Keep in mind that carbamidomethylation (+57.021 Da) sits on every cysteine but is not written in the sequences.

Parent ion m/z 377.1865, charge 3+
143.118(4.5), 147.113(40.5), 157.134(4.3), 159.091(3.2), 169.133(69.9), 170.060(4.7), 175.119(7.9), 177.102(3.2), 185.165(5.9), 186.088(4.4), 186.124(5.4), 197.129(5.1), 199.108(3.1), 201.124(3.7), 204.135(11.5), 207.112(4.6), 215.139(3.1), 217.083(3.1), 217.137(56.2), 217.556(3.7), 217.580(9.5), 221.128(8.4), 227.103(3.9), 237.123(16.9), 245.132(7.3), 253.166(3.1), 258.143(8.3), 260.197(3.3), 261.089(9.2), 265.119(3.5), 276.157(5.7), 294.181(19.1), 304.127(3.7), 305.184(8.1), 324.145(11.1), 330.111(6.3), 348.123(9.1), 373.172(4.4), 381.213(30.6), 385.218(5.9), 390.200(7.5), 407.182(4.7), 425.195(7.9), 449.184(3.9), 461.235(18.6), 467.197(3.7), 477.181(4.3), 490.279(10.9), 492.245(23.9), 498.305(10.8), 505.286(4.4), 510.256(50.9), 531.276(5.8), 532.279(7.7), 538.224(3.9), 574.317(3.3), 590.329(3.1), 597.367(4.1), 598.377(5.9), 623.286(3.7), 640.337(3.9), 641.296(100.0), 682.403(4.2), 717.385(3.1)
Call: WHTMLANEK
Estimated confidence: 0.99
Share of listed intensity explained: 16% | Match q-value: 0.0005 | Protein's organism: Bos taurus | Precursor neutral mass: 1128.538 Da
Annotated peaks: y1 147.113 | y4 461.235 | b2 324.145 | y2-H2O 258.143 | b3 425.195 | y3 390.200 | y2 276.157 | b3-H2O 407.182 | y3-NH3 373.172 | b4-H2O 538.224 | y5 574.317 | Imm-W 159.091

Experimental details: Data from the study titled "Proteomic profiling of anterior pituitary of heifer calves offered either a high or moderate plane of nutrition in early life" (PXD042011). In terms of species, the sample is from Bos taurus. Recorded for this sample: material: anterior pituitary; time: 21 weeks of age. Proteolytic enzyme: trypsin. The peptide ions were fragmented by HCD; the mass spectrometer was Q Exactive HF.